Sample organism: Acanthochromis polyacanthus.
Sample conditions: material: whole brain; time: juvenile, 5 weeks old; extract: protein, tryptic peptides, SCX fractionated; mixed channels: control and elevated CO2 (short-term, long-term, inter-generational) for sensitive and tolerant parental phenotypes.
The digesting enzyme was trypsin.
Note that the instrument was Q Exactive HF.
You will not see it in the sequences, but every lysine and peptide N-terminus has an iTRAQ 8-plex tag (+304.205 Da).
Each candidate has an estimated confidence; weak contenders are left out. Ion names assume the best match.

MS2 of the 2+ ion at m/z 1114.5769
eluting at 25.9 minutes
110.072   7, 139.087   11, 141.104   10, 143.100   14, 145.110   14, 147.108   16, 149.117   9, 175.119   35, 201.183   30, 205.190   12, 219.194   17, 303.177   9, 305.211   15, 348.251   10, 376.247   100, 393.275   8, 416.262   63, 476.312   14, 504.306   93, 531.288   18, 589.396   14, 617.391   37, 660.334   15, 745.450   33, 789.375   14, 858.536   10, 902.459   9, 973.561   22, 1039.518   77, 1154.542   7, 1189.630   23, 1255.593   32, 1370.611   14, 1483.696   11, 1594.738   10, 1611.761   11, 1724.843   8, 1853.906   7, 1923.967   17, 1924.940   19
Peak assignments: [(110.072, "Imm-H"), (175.119, "y1"), (303.177, "y2"), (305.211, "cleaved tag"), (348.251, "a1"), (376.247, "b1"), (416.262, "y3"), (476.312, "a2"), (504.306, "b2"), (531.288, "y4"), (589.396, "a3"), (617.391, "b3"), (660.334, "y5"), (745.450, "b4"), (789.375, "y6"), (858.536, "b5"), (902.459, "y7"), (973.561, "b6"), (1039.518, "y8"), (1154.542, "y9"), (1189.630, "b8"), (1255.593, "y10"), (1370.611, "y11"), (1483.696, "y12"), (1594.738, "y13-NH3"), (1611.761, "y13"), (1724.843, "y14")]
Peptide: AQIQLDTDHIEEDIQR, 99%
Mods: only the fixed ones
Elemental formula: C87[13C]7H154N27[15N]O34
Theoretical neutral mass: 2227.1387 Da
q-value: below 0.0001
Neutral mass: 2227.139 Da
Residues the ladder does not order: none